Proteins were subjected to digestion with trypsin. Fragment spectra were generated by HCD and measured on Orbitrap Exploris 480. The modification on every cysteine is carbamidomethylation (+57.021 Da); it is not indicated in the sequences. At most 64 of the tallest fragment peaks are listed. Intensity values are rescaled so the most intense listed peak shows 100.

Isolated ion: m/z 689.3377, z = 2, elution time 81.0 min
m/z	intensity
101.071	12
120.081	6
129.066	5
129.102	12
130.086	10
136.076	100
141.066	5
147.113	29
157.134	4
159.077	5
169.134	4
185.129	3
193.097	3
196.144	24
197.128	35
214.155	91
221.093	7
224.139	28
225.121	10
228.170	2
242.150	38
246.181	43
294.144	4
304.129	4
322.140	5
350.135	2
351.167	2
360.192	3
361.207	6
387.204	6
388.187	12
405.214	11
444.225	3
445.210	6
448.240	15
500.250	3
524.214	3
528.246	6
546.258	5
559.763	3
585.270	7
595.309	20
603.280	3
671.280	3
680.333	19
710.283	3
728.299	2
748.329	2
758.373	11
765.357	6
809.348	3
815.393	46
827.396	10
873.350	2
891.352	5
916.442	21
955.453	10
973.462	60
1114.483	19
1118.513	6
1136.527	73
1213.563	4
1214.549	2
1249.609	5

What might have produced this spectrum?
* QLYGTGYFSDVK	0.99

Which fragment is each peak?
101.07 = a(1), 120.08 = immonium F, 129.10 = y(1)-H2O, 130.09 = y(1)-NH3, 136.08 = immonium Y, 141.07 = internal-GT-H2O, 147.11 = y(1), 159.08 = internal-GT, 193.10 = internal-YG-CO, 214.16 = a(2), 221.09 = internal-YG, 224.14 = b(2)-H2O, 225.12 = b(2)-NH3, 228.17 = y(2)-H2O, 242.15 = b(2), 246.18 = y(2), 304.13 = internal-YGT-H2O, 322.14 = internal-YGT, 350.14 = internal-FSD, 361.21 = y(3), 387.20 = b(3)-H2O, 388.19 = b(3)-NH3, 405.21 = b(3), 444.23 = b(4)-H2O, 445.21 = b(4)-NH3, 448.24 = y(4), 546.26 = b(5)-NH3, 559.76 = y(10)-H2O++, 595.31 = y(5), 603.28 = b(6)-NH3, 680.33 = prec-H2O++, 758.37 = y(6), 765.36 = b(7)-H2O, 815.39 = y(7), 916.44 = y(8), 955.45 = y(9)-H2O, 973.46 = y(9), 1114.48 = b(10)-H2O, 1118.51 = y(10)-H2O, 1136.53 = y(10), 1213.56 = b(11)-H2O, 1249.61 = y(11)